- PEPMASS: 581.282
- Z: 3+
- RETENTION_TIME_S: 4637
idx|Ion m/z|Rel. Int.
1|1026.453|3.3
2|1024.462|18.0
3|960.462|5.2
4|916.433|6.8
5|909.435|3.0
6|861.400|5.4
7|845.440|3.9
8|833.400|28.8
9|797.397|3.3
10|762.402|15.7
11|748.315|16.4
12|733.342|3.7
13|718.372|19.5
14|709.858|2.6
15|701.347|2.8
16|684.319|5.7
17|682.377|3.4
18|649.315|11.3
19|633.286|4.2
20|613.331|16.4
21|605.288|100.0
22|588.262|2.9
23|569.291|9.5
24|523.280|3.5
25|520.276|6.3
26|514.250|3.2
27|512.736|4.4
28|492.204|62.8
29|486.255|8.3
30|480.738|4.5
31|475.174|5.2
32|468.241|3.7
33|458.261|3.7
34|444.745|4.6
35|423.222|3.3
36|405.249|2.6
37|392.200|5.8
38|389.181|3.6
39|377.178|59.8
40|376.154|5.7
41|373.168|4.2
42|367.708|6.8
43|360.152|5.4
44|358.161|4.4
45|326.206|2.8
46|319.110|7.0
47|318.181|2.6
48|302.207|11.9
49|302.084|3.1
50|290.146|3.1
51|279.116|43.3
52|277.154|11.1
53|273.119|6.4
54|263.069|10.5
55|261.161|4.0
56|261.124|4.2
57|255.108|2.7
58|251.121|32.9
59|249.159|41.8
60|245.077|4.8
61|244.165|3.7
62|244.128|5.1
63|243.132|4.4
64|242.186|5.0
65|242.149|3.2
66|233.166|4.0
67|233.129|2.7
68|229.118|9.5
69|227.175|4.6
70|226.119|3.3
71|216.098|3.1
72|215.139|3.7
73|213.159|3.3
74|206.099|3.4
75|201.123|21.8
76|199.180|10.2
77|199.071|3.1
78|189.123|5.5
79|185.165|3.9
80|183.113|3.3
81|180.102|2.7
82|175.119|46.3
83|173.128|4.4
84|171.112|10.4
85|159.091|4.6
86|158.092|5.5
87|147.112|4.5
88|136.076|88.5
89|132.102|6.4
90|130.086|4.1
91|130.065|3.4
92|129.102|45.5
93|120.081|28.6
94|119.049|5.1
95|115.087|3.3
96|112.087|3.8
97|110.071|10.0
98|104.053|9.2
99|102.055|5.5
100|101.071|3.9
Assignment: YLKDEIM(ox)DIIDSDR
Est. probability: 99%
Modified residues: oxidation on M7
Molecular formula: C74H120N18O28S
Theoretical neutral mass: 1740.8240 Da
Taxon: Drosophila melanogaster
Measured neutral mass: 1740.824 Da
Residues whose order the peaks leave open: Y1-L2
Peak annotations:
102.055,imm. E
104.053,imm. M
112.087,imm. R-NH3
136.076,imm. Y
158.092,y1-NH3
175.119,y1
199.180,internal II-CO
201.123,internal DI-CO
215.139,internal EI-CO
227.175,internal II
229.118,internal DI
242.186,internal LK
243.132,internal EI
244.128,internal KD
245.077,internal DE
249.159,a2
261.124,internal IM(ox)
263.069,internal M(ox)D
273.119,y2-NH3
277.154,b2
290.146,y2
358.161,internal DEI
360.152,y3-NH3
373.168,internal KDE
376.154,internal IM(ox)D
377.178,y3
405.249,b3
475.174,y4-NH3
486.255,internal LKDE
492.204,y4
512.736,b8++
520.276,b4
588.262,y5-NH3
605.288,y5
649.315,b5
701.347,y6-NH3
718.372,y6
733.342,y12++
762.402,b6
833.400,y7
845.440,b7-CH4SO
909.435,b7
916.433,y8-CH4SO
960.462,b8-CH4SO
1024.462,b8

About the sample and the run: Material from Drosophila melanogaster was analysed. Cleaved with trypsin. The instrument in this experiment was Q Exactive; ions were fragmented by HCD.